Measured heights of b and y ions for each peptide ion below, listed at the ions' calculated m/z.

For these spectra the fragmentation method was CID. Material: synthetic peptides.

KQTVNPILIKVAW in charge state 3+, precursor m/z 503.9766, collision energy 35
205.097 Th, 4 "y1" / 276.134 Th, 1 "y2" / 286.164 Th, 1 "b5(2+)" / 308.694 Th, 1 "y5(2+)" / 334.690 Th, 33 "b6(2+)"
365.237 Th, 13 "y6(2+)" / 391.232 Th, 50 "b7(2+)" / 447.774 Th, 26 "b8(2+)" / 457.277 Th, 2 "b4" / 470.305 Th, 8 "y8(2+)"
571.320 Th, 29 "b5" / 616.382 Th, 28 "y5" / 617.898 Th, 11 "b11(2+)" / 653.416 Th, 17 "b12(2+)" / 668.373 Th, 2 "b6"
691.414 Th, 1 "y12(2+)" / 729.466 Th, 100 "y6" / 781.457 Th, 10 "b7" / 894.541 Th, 1 "b8"

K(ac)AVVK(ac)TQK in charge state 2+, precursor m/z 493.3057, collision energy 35
147.113 Th, 1 "y1" / 242.150 Th, 23 "b2" / 323.200 Th, 9 "y5(2+)" / 341.218 Th, 55 "b3" / 440.287 Th, 9 "b4"
546.325 Th, 14 "y4" / 645.393 Th, 100 "y5" / 744.461 Th, 48 "y6" / 815.499 Th, 9 "y7" / 839.499 Th, 6 "b7"

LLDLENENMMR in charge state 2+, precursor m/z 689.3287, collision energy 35
227.175 Th, 11 "b2" / 306.159 Th, 16 "y2" / 342.202 Th, 36 "b3" / 437.200 Th, 14 "y3" / 455.286 Th, 9 "b4"
462.189 Th, 1 "y7(2+)" / 518.731 Th, 2 "y8(2+)" / 551.243 Th, 37 "y4" / 576.245 Th, 13 "y9(2+)" / 584.329 Th, 22 "b5"
632.787 Th, 12 "y10(2+)" / 680.285 Th, 54 "y5" / 698.372 Th, 3 "b6" / 794.328 Th, 84 "y6" / 827.415 Th, 11 "b7"
923.371 Th, 84 "y7" / 941.457 Th, 5 "b8" / 1036.455 Th, 34 "y8" / 1072.498 Th, 10 "b9" / 1151.482 Th, 100 "y9"
1203.538 Th, 8 "b10" / 1264.566 Th, 2 "y10"

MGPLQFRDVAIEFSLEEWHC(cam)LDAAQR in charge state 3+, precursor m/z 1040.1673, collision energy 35
303.178 Th, 1 "y2" / 374.215 Th, 4 "y3" / 415.721 Th, 1 "b7(2+)" / 445.252 Th, 50 "y4" / 485.730 Th, 16 "y8(2+)"
522.768 Th, 2 "b9(2+)" / 527.265 Th, 4 "b5" / 558.287 Th, 6 "b10(2+)" / 560.279 Th, 14 "y5" / 578.769 Th, 11 "y9(2+)"
614.829 Th, 6 "b11(2+)" / 643.291 Th, 5 "y10(2+)" / 673.363 Th, 21 "y6" / 674.333 Th, 5 "b6" / 679.350 Th, 10 "b12(2+)"
707.812 Th, 4 "y11(2+)" / 752.884 Th, 6 "b13(2+)" / 764.354 Th, 6 "y12(2+)" / 796.401 Th, 9 "b14(2+)" / 807.870 Th, 4 "y13(2+)"
830.434 Th, 6 "b7" / 833.393 Th, 76 "y7" / 852.943 Th, 4 "b15(2+)" / 881.404 Th, 17 "y14(2+)" / 917.464 Th, 9 "b16(2+)"
945.461 Th, 18 "b8" / 970.452 Th, 76 "y8" / 981.985 Th, 4 "b17(2+)" / 1002.468 Th, 8 "y16(2+)" / 1044.530 Th, 6 "b9"
1075.025 Th, 4 "b18(2+)" / 1087.520 Th, 9 "y18(2+)" / 1115.567 Th, 17 "b10" / 1143.554 Th, 42 "b19(2+)" / 1145.034 Th, 19 "y19(2+)"
1156.532 Th, 41 "y9" / 1223.084 Th, 3 "y20(2+)" / 1223.570 Th, 22 "b20(2+)" / 1228.651 Th, 32 "b11" / 1280.112 Th, 20 "b21(2+)"
1285.574 Th, 22 "y10" / 1296.619 Th, 5 "y21(2+)" / 1337.625 Th, 100 "b22(2+)" / 1357.693 Th, 23 "b12" / 1360.648 Th, 3 "y22(2+)"
1373.144 Th, 16 "b23(2+)" / 1408.662 Th, 15 "b24(2+)" / 1414.617 Th, 26 "y11" / 1417.190 Th, 7 "y23(2+)" / 1472.692 Th, 23 "b25(2+)"
1504.762 Th, 12 "b13" / 1527.701 Th, 7 "y12" / 1591.794 Th, 5 "b14" / 1614.733 Th, 5 "y13" / 1704.878 Th, 5 "b15"
1761.801 Th, 2 "y14" / 1833.920 Th, 7 "b16" / 1890.844 Th, 2 "y15" / 1962.963 Th, 11 "b17"

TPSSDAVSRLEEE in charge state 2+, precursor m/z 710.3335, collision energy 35
277.103 Th, 7 "y2" / 286.140 Th, 3 "b3" / 373.172 Th, 3 "b4" / 406.146 Th, 3 "y3" / 451.222 Th, 5 "b9(2+)"
488.199 Th, 15 "b5" / 507.764 Th, 4 "b10(2+)" / 519.230 Th, 7 "y4" / 524.251 Th, 1 "y9(2+)" / 559.236 Th, 9 "b6"
572.286 Th, 31 "b11(2+)" / 611.283 Th, 5 "y11(2+)" / 636.807 Th, 100 "b12(2+)" / 658.304 Th, 15 "b7" / 659.810 Th, 44 "y12(2+)"
675.331 Th, 17 "y5" / 745.336 Th, 4 "b8" / 762.363 Th, 78 "y6" / 861.431 Th, 40 "y7" / 901.437 Th, 22 "b9"
932.468 Th, 37 "y8" / 1014.521 Th, 28 "b10" / 1047.495 Th, 21 "y9" / 1134.527 Th, 21 "y10" / 1143.564 Th, 49 "b11"
1221.559 Th, 24 "y11" / 1272.607 Th, 5 "b12"

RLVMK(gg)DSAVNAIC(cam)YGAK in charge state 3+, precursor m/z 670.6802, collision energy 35
218.150 Th, 3 "y2" / 219.621 Th, 1 "y4(2+)" / 250.654 Th, 2 "b4(2+)" / 270.192 Th, 5 "b2" / 275.171 Th, 5 "y3"
299.636 Th, 5 "y5(2+)" / 356.178 Th, 5 "y6(2+)" / 369.261 Th, 25 "b3" / 371.723 Th, 3 "b5(2+)" / 391.697 Th, 3 "y7(2+)"
429.237 Th, 10 "b6(2+)" / 438.235 Th, 8 "y4" / 448.718 Th, 5 "y8(2+)" / 472.753 Th, 6 "b7(2+)" / 498.253 Th, 9 "y9(2+)"
500.301 Th, 41 "b4" / 508.271 Th, 25 "b8(2+)" / 533.771 Th, 5 "y10(2+)" / 557.805 Th, 51 "b9(2+)" / 577.287 Th, 8 "y11(2+)"
598.265 Th, 56 "y5" / 614.827 Th, 24 "b10(2+)" / 634.801 Th, 14 "y12(2+)" / 650.346 Th, 48 "b11(2+)" / 706.888 Th, 12 "b12(2+)"
711.349 Th, 65 "y6" / 742.439 Th, 10 "b5" / 755.870 Th, 9 "y13(2+)" / 782.387 Th, 43 "y7" / 786.903 Th, 8 "b13(2+)"
821.390 Th, 5 "y14(2+)" / 857.466 Th, 16 "b6" / 868.435 Th, 9 "b14(2+)" / 870.924 Th, 2 "y15(2+)" / 896.429 Th, 100 "y8"
927.466 Th, 4 "y16(2+)" / 932.464 Th, 13 "b16(2+)" / 944.498 Th, 5 "b7" / 995.498 Th, 29 "y9" / 1015.535 Th, 9 "b8"
1066.535 Th, 4 "y10" / 1114.604 Th, 3 "b9" / 1153.567 Th, 2 "y11" / 1228.647 Th, 1 "b10" / 1268.594 Th, 1 "y12"

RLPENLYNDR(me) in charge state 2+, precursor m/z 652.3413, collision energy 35
189.135 Th, 14 "y1" / 270.192 Th, 7 "b2" / 304.162 Th, 4 "y2" / 362.211 Th, 1 "b6(2+)" / 367.245 Th, 1 "b3"
404.701 Th, 3 "y6(2+)" / 418.204 Th, 2 "y3" / 443.743 Th, 2 "b7(2+)" / 469.222 Th, 3 "y7(2+)" / 496.288 Th, 17 "b4"
500.764 Th, 2 "b8(2+)" / 517.749 Th, 4 "y8(2+)" / 558.278 Th, 2 "b9(2+)" / 574.291 Th, 3 "y9(2+)" / 581.268 Th, 6 "y4"
610.331 Th, 9 "b5" / 694.352 Th, 4 "y5" / 723.415 Th, 10 "b6" / 808.395 Th, 24 "y6" / 886.478 Th, 13 "b7"
937.437 Th, 3 "y7" / 1000.521 Th, 8 "b8" / 1034.490 Th, 35 "y8" / 1115.548 Th, 100 "b9" / 1147.574 Th, 17 "y9"

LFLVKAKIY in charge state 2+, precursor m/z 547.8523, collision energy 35
182.081 Th, 20 "y1" / 261.160 Th, 88 "b2" / 295.165 Th, 28 "y2" / 311.700 Th, 3 "y5(2+)" / 361.234 Th, 3 "y6(2+)"
374.244 Th, 52 "b3" / 400.773 Th, 6 "b7(2+)" / 417.776 Th, 77 "y7(2+)" / 423.260 Th, 13 "y3" / 457.315 Th, 97 "b8(2+)"
473.312 Th, 17 "b4" / 491.310 Th, 51 "y8(2+)" / 494.297 Th, 28 "y4" / 601.407 Th, 5 "b5" / 622.392 Th, 66 "y5"
672.444 Th, 17 "b6" / 721.461 Th, 71 "y6" / 800.539 Th, 44 "b7" / 834.545 Th, 100 "y7" / 913.623 Th, 37 "b8"
981.613 Th, 4 "y8"

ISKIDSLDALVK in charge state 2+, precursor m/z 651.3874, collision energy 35
201.123 Th, 1 "b2" / 246.181 Th, 5 "y2" / 329.218 Th, 10 "b3" / 359.265 Th, 3 "y3" / 373.226 Th, 3 "y7(2+)"
430.302 Th, 23 "y4" / 442.302 Th, 32 "b4" / 472.258 Th, 3 "b9(2+)" / 487.282 Th, 1 "y9(2+)" / 528.800 Th, 3 "b10(2+)"
545.329 Th, 8 "y5" / 551.329 Th, 100 "y10(2+)" / 557.329 Th, 18 "b5" / 578.335 Th, 3 "b11(2+)" / 594.845 Th, 72 "y11(2+)"
644.361 Th, 5 "b6" / 658.413 Th, 4 "y6" / 745.445 Th, 29 "y7" / 757.445 Th, 5 "b7" / 860.472 Th, 98 "y8"
872.472 Th, 18 "b8" / 943.509 Th, 5 "b9" / 973.556 Th, 83 "y9" / 1056.594 Th, 10 "b10" / 1101.651 Th, 7 "y10"
1155.662 Th, 12 "b11" / 1188.683 Th, 2 "y11"